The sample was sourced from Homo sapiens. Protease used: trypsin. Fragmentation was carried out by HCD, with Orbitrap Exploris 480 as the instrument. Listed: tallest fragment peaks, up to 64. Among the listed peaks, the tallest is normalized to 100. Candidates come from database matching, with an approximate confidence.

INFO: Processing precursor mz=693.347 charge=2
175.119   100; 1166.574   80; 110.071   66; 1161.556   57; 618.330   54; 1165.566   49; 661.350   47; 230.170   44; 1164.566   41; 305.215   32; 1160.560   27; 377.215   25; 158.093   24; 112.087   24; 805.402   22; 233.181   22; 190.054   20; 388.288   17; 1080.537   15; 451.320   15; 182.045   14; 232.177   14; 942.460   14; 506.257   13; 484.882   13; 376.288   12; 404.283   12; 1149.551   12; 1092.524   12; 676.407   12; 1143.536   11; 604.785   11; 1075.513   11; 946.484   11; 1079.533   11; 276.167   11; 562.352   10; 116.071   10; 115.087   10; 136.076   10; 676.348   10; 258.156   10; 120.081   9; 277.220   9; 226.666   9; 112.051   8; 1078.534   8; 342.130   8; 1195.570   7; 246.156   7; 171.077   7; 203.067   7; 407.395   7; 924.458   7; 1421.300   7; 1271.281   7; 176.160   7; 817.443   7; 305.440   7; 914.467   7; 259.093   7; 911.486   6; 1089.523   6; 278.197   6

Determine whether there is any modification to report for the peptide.
Yes, report acetylation on the N-terminus, oxidation on M1 and a TMTpro tag on K3.

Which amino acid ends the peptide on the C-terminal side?
Arginine, symbol R.

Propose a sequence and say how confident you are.
- [+42.0106]-M[+15.9949]EK[+304.2071]EETTR: firm

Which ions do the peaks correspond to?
{"175.12": "y1 +R", "276.17": "y2 +T", "377.22": "y3 +T", "506.26": "y4 +E", "190.05": "b1 +[+42.0106]-M[+15.9949]", "158.09": "y1-NH3", "258.16": "y2-H2O", "1092.52": "b6-H2O", "661.35": "prec-CH4SO 2+", "112.09": "Imm-R-NH3", "305.22": "whole tag"}